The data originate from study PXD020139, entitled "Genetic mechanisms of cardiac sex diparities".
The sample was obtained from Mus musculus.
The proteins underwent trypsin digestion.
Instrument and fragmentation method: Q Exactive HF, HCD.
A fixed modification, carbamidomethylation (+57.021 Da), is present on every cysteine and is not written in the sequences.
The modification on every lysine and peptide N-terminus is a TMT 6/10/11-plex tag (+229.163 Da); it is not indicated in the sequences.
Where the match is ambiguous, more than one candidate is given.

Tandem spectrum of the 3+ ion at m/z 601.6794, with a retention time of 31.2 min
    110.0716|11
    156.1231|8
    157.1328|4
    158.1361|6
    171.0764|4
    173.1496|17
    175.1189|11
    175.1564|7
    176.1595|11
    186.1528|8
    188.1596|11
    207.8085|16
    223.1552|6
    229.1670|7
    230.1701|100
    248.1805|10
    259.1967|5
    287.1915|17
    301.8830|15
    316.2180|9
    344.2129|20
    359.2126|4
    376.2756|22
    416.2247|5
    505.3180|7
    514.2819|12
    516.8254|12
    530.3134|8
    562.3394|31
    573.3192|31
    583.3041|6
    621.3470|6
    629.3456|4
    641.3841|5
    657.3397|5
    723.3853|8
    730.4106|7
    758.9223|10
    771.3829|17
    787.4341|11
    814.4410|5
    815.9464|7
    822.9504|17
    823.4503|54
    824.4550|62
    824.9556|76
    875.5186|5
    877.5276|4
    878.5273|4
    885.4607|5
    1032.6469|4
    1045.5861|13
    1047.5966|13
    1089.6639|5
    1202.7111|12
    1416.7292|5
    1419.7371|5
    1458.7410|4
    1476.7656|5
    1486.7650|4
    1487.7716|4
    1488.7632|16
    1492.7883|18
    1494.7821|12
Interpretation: GGP(+15.99)GSP(+15.99)GP(+15.99)KGEK
Chance of being right: 0.75
Neutral mass: 1802.016 Da
Ions assigned: y1 at 376.2756 | y2 at 505.3180 | y3 at 562.3394 | y5 at 1032.6469 | y5 2+ at 516.8254 | y6 at 1089.6639 | y7 at 1202.7111 | y10 2+ at 730.4106 | y11 2+ at 758.9223 | b1 at 287.1915 | b2 at 344.2129 | b4 at 514.2819 | b7 at 771.3829 | b9 2+ at 621.3470 | b5-H2O at 583.3041 | a1 at 259.1967 | a2 at 316.2180 | internal P(+15.99)GP(+15.99)K at 641.3841 | cleaved tag at 230.1701